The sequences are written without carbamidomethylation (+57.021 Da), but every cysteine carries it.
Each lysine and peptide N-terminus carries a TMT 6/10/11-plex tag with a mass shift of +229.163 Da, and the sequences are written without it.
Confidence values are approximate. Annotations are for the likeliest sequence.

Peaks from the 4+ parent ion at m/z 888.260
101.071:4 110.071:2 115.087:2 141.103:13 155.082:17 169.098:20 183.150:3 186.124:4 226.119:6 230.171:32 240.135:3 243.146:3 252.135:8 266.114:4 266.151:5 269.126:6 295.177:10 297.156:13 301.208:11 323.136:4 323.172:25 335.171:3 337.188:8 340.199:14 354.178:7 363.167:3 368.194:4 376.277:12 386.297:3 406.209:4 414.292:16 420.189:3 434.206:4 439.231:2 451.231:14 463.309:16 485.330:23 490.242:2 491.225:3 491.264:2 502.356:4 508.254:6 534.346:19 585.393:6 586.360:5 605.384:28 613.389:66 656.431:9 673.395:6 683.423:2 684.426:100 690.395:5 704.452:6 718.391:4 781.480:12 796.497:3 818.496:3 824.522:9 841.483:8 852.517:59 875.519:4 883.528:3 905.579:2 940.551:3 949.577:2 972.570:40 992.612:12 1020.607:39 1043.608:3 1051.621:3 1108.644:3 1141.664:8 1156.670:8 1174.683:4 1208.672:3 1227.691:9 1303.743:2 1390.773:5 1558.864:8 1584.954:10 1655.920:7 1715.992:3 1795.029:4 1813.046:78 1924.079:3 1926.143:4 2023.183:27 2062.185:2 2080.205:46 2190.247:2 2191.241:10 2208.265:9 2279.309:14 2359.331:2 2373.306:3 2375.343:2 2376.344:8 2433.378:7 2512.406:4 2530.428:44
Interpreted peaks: 376.277 y1+; 463.309 y2+; 534.346 y3+; 605.384 y4+; 704.452 y5+; 818.496 y6+; 875.519 y7+; 972.570 y8+; 1043.608 y9+; 1227.691 y11+; 1584.954 y12+; 1715.992 y13+; 1813.046 y14+; 1926.143 y15+; 2023.183 y16+; 2080.205 y17+; 2208.265 y18+; 2279.309 y19+; 2376.344 y20+; 2433.378 y21+; 2530.428 y22+; 301.208 b1+; 414.292 b2+; 485.330 b3+; 613.389 b4+; 684.426 b5+; 781.480 b6+; 852.517 b7+; 949.577 b8+; 1020.607 b9+; 1174.683 b11+; 1795.029 y14-H2O+; 2062.185 y17-H2O+; 2190.247 y18-H2O+; 2191.241 y18-NH3+; 2359.331 y20-NH3+; 1208.672 y21-NH3++; 2512.406 y22-H2O+; 1156.670 b11-H2O+; 386.297 a2+; 585.393 a4+; 656.431 a5+; 824.522 a7+; 992.612 a9+; 141.103 internal AP-CO; 155.082 internal PG; 169.098 internal AP; 226.119 internal APG; 240.135 internal APA; 252.135 internal PGP; 266.151 internal PAP; 269.126 internal PGN; 297.156 internal QAP; 323.172 internal PAPG; 337.188 internal APAP; 354.178 internal GPAQ; 368.194 internal AQAP; 439.231 internal PGNVA; 451.231 internal PGPAQ; 491.264 internal PAPAPG; 508.254 internal PGPAQG; 586.360 internal PMK; 673.395 internal PMKS; 796.497 internal PLPMK; 841.483 internal PMKSPA; 883.528 internal PLPMKS; 101.071 imm Q; 230.171 intact tag
Assignment: ALAQAPAPAPGPAQGPLPMKSPAPGNVAASK, secure
Modifications: only the fixed ones; Calculated mass: 3549.0110 Da; Explained intensity: 88%; Backbone bonds with an ion: 29 of 30; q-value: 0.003; Protein: Specifically androgen-regulated gene protein (SARG, Q9BW04); Residues: 409-439; Organism: Homo sapiens; Neutral mass: 3549.011 Da; Residues the ladder does not order: S21-P22

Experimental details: The sample comes from Homo sapiens. Sample conditions: strain: iPSC line with NKX2-1 GFP and SFTPC tdTomato reporters; material: iPSC-derived alveolar epithelial type 2 cells; genotype: doxycycline-inducible KRAS G12D in AAVS1; extract: whole proteome; tmt mix: doxycycline vs vehicle. Digestion: trypsin. Instrument | Q Exactive HF-X. The software merged each recognised isotope cluster into one peak at charge 1.